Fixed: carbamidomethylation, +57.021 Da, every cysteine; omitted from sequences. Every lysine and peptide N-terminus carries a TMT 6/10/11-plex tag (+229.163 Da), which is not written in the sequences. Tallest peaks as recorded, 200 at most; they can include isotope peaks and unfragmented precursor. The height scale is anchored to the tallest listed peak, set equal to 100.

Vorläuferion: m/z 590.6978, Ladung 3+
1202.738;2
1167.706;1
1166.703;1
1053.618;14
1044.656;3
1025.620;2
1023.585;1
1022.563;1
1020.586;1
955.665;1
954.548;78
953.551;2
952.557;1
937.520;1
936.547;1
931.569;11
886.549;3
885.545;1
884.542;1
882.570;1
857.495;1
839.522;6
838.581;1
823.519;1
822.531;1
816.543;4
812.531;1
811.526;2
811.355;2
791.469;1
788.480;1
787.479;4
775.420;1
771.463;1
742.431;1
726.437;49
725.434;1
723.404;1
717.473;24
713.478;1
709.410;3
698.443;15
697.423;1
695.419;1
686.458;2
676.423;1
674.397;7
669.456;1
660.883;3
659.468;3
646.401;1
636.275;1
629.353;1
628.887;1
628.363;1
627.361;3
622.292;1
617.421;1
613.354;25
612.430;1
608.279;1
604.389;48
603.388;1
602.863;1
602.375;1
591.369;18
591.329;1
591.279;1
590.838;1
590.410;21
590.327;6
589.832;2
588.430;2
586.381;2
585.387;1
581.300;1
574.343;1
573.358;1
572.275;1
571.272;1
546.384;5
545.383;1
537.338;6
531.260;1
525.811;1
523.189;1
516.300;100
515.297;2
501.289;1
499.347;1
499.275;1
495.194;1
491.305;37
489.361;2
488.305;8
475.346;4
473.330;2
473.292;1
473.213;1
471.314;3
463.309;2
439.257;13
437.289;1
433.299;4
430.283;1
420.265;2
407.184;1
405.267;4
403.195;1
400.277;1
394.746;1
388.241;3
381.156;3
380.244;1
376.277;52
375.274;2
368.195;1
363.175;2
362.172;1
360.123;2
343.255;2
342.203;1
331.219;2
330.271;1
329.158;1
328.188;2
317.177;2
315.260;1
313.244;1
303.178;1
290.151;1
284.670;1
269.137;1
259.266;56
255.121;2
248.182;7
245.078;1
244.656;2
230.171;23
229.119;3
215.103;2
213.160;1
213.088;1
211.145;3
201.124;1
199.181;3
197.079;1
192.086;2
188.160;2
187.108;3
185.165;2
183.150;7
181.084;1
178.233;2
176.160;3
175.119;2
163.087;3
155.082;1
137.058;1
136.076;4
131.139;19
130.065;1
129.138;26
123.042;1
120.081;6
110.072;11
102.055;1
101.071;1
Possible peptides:
- TGQPLIDVILDK (confidence 99%)
Modifications: only the fixed ones
Formula: C75[13C]8H142N16[15N]2O23
Calculated mass: 1769.0704 Da
Mass error: +0.6 ppm
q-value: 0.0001
Protein: 6-phosphogluconate dehydrogenase, NAD(+)-dependent, decarboxylating (gntZ, P12013)
Protein positions: 244-255
Precursor neutral mass: 1769.072 Da
Annotated peaks: 516.300 b3+, 954.548 b7+, 376.277 y1+, 726.437 b5+, 604.389 y3+, 491.305 y2+, 129.138 reporter ion, 613.354 b4+, 717.473 y4+, 230.171 cleaved tag, 131.139 reporter ion, 698.443 a5+, 1053.618 b8+, 439.257 int. PLID, 931.569 y6+, 488.305 a3+, 183.150 int. PL-CO, 839.522 b6+, 816.543 y5+, 1044.656 y7+, 187.108 int. DV-CO, 388.241 b2+, 229.119 int. ID, 709.410 b5-NH3+, 211.145 int. PL, 215.103 int. DV, 1025.620 a8+, 328.188 int. IDV, 586.381 y3-H2O+, 185.165 int. VI-CO, 811.526 a6+, 331.219 b1+, 201.124 int. ID-CO, 1166.703 b9+, 101.071 immonium Q, 213.160 int. VI, 473.292 y2-H2O+, 499.275 b3-NH3+, 342.203 int. LID, 937.520 b7-NH3+, 936.547 b7-H2O+, 1167.706 b9+ M+1, 812.531 a6+ M+1, 885.545 parent++

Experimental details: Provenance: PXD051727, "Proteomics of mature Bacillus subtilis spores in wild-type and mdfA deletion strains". The sample material stems from Bacillus subtilis PY79. Recorded for this sample: strain: PY79; material: mature spores; extract: high pH reversed-phase peptide fraction; fraction: 5. The proteins underwent trypsin digestion. MS instrument: Orbitrap Fusion.